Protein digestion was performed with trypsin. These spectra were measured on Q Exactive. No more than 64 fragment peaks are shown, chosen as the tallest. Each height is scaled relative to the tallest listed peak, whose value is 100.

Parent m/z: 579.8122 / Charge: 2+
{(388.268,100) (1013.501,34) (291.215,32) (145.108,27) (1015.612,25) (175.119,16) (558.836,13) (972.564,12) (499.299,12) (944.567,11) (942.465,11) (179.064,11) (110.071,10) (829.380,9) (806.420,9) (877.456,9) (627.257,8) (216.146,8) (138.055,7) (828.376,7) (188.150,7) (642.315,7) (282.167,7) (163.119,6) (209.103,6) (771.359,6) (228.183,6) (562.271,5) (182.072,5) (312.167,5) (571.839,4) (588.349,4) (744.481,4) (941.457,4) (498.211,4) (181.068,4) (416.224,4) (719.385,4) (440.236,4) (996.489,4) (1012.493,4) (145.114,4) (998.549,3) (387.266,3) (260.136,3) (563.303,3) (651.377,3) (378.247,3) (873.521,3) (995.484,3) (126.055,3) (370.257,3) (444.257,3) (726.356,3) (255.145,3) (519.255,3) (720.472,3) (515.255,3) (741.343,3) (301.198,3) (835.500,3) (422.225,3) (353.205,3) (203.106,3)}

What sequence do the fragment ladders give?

Precursor (2+) at m/z 579.8122: neutral mass 1157.610 Da.

y ladder, starting at 19.018 for water plus a proton, read from the C-terminus:
y1 291.215: +272.197 = K(+144.10)
y2 388.268: +97.053 = P
y4 588.349: +200.081 = possibly A + E (order not shown)
y5 719.385: +131.036 = M
y6 806.420: +87.035 = S
y7 877.456: +71.036 = A
From the last y ion up to MH+: 281.16 = H with the terminal +144.10

The b ladder begins at 1.007 (a proton) and is read from the N-terminus:
b1 282.167: +281.160 = H with the terminal +144.10
b2 353.205: +71.038 = A
b3 440.236: +87.031 = S
b5 642.315: +202.079 = possibly A + M, or T + T (order not shown)
b6 771.359: +129.044 = E
Step from the last b ion to MH+ less water: 369.25 = possibly K(+144.10) + P (order not shown)

Between the cleavages of b 642.315 and y 588.349, by the precursor mass: 71.04 = A

It matches [iTRAQ4plex]-HASMAEPK[iTRAQ4plex], which is 1157.611 Da by calculation.

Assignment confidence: high
Fragment ions:
388.268  y(2)
291.215  y(1)
145.108  tag ion
499.299  y(3)-H2O
110.071  immonium H
806.420  y(6)
877.456  y(7)
642.315  b(5)
282.167  b(1)
771.359  b(6)
588.349  y(4)
719.385  y(5)
440.236  b(3)
370.257  y(2)-H2O
422.225  b(3)-H2O
353.205  b(2)